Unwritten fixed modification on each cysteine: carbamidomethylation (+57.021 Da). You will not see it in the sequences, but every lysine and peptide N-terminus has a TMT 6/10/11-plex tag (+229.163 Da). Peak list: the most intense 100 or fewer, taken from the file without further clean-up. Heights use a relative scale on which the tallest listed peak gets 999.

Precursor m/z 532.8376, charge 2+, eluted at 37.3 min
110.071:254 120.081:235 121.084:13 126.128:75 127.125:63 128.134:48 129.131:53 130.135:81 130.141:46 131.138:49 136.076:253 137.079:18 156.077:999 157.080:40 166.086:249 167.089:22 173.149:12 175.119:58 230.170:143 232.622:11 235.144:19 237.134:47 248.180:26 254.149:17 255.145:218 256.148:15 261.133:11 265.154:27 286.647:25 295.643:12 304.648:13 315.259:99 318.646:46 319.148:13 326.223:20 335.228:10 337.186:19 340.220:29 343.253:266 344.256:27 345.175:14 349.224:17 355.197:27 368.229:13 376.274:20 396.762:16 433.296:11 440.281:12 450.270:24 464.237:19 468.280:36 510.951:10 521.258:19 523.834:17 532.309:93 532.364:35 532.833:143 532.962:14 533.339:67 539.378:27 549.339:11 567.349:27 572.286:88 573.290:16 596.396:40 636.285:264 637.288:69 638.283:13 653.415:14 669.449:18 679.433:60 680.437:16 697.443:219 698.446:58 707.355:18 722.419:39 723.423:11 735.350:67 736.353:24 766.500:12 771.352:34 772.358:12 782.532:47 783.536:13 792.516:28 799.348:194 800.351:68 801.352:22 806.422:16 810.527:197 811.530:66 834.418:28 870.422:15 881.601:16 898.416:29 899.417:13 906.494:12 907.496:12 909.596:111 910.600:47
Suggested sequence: IPVGTIVH (confidence 99%)
Formula: C47[13C]4H86N11[15N]O12
Monoisotopic mass: 1063.6593 Da
Error: +1.3 ppm
Share of listed intensity explained: 61%
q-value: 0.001
From protein: Large ribosomal subunit protein uL2 (rplB, A0A6P1ZCN1)
Residues: 135-142
Protein's organism: Oceanidesulfovibrio marinus
Measured neutral mass: 1063.661 Da
Fragment ions:
  110.07 imm. H
  126.13 tag reporter
  127.13 tag reporter
  128.13 tag reporter
  129.13 tag reporter
  130.14 tag reporter
  130.14 tag reporter
  131.14 tag reporter
  156.08 y1
  157.08 y1 isotope
  230.17 whole tag
  235.14 y4^2
  237.13 y2-H2O
  254.15 internal PVG
  255.15 y2
  256.15 y2 isotope
  315.26 a1
  343.25 b1
  344.26 b1 isotope
  355.20 internal PVGT
  368.23 y3
  468.28 internal PVGTI
  523.83 precursor-H2O^2
  532.83 precursor^2
  533.34 precursor^2 isotope
  539.38 b3
  567.35 internal PVGTIV
  596.40 b4
  669.45 a5
  679.43 b5-H2O
  680.44 b5-H2O isotope
  697.44 b5
  698.45 b5 isotope
  722.42 y7
  723.42 y7 isotope
  782.53 a6
  783.54 a6 isotope
  792.52 b6-H2O
  810.53 b6
  811.53 b6 isotope
  881.60 a7
  909.60 b7
  910.60 b7 isotope

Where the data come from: Origin (species): Oceanidesulfovibrio marinus. Conditions of this sample: run type: fraction series; strain: CS1; material: cells. The sample was digested using trypsin. Spectra were recorded on Q Exactive Plus using HCD fragmentation.